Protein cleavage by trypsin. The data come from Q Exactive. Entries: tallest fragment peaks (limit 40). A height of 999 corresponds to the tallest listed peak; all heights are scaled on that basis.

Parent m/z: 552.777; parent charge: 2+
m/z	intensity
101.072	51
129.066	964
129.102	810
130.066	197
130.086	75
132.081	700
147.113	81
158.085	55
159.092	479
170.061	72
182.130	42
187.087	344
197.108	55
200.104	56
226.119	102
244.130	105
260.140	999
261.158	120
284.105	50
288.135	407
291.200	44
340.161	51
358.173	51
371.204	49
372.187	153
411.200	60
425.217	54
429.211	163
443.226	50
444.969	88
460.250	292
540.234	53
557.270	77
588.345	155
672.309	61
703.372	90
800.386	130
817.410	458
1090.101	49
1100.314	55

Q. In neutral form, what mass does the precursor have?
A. M = (m/z − 1.00728) × 2 = 1103.539 Da.

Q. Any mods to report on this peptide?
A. No modification to report.

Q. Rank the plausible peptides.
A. TWNDKAQNK
How sure: 99%

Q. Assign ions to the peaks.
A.
101.07: immonium Q
129.10: y1-H2O
130.09: y1-NH3
147.11: y1
159.09: immonium W
200.10: internal AQ
244.13: y2-NH3
260.14: a2
261.16: y2
288.14: b2
358.17: internal NDK
371.20: y3-H2O
372.19: y3-NH3
429.21: internal NDKA
443.23: y4-NH3
460.25: y4
588.35: y5
703.37: y6
800.39: y7-NH3
817.41: y7

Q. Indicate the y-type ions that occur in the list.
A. y1, y2, y4, y5, y6 and y7.